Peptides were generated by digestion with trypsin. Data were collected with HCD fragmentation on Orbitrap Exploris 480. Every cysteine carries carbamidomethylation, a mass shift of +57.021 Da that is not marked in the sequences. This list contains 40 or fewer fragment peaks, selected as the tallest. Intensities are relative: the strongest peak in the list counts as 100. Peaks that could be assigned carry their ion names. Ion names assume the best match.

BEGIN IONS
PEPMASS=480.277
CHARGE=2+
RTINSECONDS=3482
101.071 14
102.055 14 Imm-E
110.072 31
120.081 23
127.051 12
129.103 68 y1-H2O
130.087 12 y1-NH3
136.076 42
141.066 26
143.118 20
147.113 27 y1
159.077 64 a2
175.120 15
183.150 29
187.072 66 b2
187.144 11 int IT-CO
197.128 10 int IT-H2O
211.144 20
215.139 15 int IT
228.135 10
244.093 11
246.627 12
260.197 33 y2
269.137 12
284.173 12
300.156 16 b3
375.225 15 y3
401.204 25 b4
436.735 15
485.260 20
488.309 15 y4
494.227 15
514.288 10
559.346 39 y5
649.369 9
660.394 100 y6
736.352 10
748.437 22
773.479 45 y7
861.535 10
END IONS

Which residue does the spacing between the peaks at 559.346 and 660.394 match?
The match is threonine (T): gap 101.048, residue mass 101.048.

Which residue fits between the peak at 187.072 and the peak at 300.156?
Taking the difference yields 113.084, in agreement with leucine or isoleucine (L/I), residue mass 113.084.

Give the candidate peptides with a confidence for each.
GEITAIDIK
Chance of being right: 99%

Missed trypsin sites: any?
Zero missed sites.

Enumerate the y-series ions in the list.
y1, y2, y3, y4, y5, y6 and y7.